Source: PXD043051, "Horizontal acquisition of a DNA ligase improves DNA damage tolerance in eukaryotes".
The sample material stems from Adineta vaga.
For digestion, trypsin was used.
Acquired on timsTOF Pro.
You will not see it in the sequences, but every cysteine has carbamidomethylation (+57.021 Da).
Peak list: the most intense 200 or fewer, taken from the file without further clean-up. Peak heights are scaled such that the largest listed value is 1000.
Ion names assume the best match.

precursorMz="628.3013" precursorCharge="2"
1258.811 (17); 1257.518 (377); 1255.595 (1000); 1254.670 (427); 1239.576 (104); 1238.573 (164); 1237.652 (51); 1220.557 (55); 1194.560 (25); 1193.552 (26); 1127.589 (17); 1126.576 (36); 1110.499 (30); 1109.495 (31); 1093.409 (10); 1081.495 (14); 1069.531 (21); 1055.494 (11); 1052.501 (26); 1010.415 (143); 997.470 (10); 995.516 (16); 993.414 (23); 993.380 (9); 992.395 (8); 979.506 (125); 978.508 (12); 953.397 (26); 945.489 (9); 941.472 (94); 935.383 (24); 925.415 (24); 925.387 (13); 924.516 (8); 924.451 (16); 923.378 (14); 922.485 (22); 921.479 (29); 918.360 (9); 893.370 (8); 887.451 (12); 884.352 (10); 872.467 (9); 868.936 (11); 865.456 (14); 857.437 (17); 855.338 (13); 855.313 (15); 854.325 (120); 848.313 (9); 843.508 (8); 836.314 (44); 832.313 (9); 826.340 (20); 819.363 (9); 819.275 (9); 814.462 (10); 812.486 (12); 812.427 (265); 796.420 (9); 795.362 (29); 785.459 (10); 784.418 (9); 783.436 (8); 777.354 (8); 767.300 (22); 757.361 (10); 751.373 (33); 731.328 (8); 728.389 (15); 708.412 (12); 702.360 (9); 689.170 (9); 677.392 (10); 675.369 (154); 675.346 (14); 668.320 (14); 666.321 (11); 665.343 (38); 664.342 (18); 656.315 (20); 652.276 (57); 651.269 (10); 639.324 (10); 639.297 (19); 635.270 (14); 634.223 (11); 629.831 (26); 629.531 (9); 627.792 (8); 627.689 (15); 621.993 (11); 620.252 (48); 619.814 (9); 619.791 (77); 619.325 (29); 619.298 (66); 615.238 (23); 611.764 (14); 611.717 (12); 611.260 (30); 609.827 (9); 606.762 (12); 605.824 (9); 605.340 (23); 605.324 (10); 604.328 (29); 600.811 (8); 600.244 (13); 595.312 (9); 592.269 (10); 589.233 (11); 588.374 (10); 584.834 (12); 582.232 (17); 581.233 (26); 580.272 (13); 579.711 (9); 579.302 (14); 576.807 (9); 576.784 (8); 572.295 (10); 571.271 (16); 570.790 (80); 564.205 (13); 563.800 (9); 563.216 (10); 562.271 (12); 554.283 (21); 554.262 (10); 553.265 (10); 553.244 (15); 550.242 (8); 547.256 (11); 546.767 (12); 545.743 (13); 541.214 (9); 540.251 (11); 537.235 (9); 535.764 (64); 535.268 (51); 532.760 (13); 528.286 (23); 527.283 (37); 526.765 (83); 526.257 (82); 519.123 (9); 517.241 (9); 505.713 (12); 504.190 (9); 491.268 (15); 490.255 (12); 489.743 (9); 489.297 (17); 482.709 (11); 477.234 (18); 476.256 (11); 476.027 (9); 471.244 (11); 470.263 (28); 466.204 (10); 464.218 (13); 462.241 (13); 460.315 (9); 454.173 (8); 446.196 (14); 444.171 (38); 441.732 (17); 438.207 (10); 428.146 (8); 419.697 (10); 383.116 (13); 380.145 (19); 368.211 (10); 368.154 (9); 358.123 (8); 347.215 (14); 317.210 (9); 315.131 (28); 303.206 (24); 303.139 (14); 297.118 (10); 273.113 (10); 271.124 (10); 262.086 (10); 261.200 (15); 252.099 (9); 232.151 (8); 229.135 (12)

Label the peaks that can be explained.
b3-H2O 297.118, y3 303.206, b3 315.131, b4 444.171, y9-H2O++ 462.241, internal AQEH 466.204, y9++ 471.244, y5 489.297, b10++ 505.713, y10-H2O++ 526.257, y10-NH3++ 526.765, y10++ 535.268, y11-NH3++ 562.271, b5-H2O 563.216, b5-NH3 564.205, y11++ 570.790, b5 581.233, b5 13C 582.232, y6 604.328, prec-H2O++ 619.298, prec-NH3++ 619.791, b6 652.276, y7 675.369, b7 767.300, y8 812.427, a8 826.340, b8-H2O 836.314, b8 854.325, y9-NH3 924.451, b9-H2O 935.383, y9 941.472, b9 953.397, b10-H2O 992.395, b10-NH3 993.380, b10 1010.415, y10-NH3 1052.501, y10 1069.531, a11 1081.495, b11 1109.495, b11 13C 1110.499, prec 1255.595

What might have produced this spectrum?
1) DAQEHADSVGVK	confident, 99%
Likely co-fragmented peptide: KFGGLSHGPPEK (2+, m/z 627.34): y4 470.263, y5 527.283, y6 664.342, y7 751.373, y9 921.479, y10 978.508